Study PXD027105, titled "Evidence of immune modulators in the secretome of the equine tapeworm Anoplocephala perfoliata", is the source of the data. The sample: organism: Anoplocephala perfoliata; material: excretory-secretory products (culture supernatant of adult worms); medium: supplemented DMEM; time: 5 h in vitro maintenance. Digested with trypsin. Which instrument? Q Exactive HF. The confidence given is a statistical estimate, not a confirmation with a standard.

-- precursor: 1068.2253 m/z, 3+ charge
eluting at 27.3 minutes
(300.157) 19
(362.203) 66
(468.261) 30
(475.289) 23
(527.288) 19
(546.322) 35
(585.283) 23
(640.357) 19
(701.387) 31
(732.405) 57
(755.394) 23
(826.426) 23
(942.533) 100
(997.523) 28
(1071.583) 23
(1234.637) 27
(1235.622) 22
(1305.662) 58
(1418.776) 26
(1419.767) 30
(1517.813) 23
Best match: QIDAVLNTLGAEAFNGAVIAYEPIWAIGTGK
Probability: 70%
Other contenders: QIDAVIDALGVEAFNGAVIAYEPIWAIGTGK with an M+1 precursor 20%
The evidence is split between these peptides.
Measured neutral mass: 3201.654 Da
Peak assignments, taking the likeliest candidate: 942.533 [y9]; 362.203 [y4]; 1305.662 [y12]; 732.405 [y7]; 546.322 [y6]; 701.387 [y13-NH3++]; 1419.767 [y13 M+1]; 468.261 [PIWA internal]; 1234.637 [y11]; 1418.776 [y13]; 475.289 [y5]; 1071.583 [y10]; 1517.813 [y14]; 640.357 [b6]; 300.157 [IDA internal]; 527.288 [b5]